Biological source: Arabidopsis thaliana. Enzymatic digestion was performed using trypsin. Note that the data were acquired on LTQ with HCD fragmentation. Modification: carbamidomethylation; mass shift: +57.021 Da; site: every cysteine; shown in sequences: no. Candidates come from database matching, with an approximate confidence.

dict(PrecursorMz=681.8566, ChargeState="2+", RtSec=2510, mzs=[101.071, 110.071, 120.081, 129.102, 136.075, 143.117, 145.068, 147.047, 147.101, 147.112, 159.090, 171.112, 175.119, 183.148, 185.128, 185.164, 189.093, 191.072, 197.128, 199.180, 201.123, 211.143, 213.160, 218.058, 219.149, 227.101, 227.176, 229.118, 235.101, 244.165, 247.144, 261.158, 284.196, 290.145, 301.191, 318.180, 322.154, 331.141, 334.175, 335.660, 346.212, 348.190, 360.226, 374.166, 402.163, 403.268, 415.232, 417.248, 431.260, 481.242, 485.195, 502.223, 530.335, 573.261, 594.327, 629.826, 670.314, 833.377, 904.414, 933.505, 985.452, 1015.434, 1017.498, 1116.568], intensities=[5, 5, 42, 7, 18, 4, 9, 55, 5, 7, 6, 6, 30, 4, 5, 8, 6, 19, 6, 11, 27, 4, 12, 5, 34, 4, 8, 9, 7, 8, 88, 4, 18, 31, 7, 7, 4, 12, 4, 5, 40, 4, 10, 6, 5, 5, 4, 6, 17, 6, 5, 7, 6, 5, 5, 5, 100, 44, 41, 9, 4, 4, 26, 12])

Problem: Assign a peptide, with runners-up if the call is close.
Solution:
1) VFVLAYPAPDDR (0.99)

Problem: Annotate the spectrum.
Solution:
120.081,Imm-F
136.075,Imm-Y
175.119,y1
185.128,int LA
185.164,int VL-CO
213.160,int VL
219.149,a2
247.144,b2
284.196,int VLA
290.145,y2
335.660,y6++
346.212,b3
348.190,int LAY
360.226,int FVL
485.195,y4-NH3
502.223,y4
530.335,b5
573.261,y5
670.314,y6
833.377,y7
904.414,y8
1017.498,y9
1116.568,y10

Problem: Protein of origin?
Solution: Calcium-dependent lipid-binding family protein (At1g48090, A0A1P8AMQ1), residues 104 to 115; the same sequence is also encoded elsewhere (other genes: 5).

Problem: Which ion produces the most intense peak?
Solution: It is y6 at m/z 670.314: the last 6 residues (PAPDDR), charge 1+.

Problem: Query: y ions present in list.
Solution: y1, y2, y4, y5, y6, y7, y8, y9 and y10.